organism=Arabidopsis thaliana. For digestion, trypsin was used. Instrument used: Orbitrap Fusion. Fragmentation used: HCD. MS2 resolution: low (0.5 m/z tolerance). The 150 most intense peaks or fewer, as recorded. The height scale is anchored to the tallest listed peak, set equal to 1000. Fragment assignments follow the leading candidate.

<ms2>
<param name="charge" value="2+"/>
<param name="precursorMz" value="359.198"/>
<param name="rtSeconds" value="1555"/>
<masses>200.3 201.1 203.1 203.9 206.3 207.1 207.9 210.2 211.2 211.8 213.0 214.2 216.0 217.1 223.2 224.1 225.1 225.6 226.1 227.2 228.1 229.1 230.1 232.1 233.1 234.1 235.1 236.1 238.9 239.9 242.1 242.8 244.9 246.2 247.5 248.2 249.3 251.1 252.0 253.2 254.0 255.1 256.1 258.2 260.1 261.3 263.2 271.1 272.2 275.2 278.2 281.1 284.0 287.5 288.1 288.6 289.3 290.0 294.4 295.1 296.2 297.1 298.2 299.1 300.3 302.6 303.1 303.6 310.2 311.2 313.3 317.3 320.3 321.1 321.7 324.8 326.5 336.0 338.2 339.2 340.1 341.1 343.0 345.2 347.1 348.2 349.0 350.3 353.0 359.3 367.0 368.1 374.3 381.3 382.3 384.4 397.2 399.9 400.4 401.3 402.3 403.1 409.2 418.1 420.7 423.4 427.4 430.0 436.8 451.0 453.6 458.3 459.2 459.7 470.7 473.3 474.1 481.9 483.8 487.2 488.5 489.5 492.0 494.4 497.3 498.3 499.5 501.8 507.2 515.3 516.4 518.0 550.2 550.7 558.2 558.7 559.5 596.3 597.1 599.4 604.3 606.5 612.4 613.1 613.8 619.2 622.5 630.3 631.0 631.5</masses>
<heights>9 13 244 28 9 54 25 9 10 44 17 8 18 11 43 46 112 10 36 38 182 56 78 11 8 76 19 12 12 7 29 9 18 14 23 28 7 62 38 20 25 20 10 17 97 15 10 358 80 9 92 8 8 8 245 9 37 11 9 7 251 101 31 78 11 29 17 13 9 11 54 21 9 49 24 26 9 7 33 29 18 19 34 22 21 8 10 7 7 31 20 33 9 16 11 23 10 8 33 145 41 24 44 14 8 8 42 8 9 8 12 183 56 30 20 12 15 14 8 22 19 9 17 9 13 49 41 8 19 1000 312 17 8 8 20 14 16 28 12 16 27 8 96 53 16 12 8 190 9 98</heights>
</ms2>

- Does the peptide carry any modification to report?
  No, there is none to report.

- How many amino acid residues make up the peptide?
  Residues: 7.

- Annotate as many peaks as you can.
  y5 at 515.3; y2-NH3 at 271.1; y5 iso1 at 516.4; y2 at 288.1; b2 at 203.1; y6 at 630.3; y4 at 458.3; y3 at 401.3; b3 at 260.1; y6-H2O at 612.4; b4-H2O at 299.1; y4 iso1 at 459.2; y5-NH3 at 498.3; y3 iso1 at 402.3; b3-H2O at 242.1

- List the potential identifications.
  1) SDGGIIR (confident)

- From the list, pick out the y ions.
  y2, y3, y4, y5 and y6.

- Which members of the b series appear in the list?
  b2 and b3.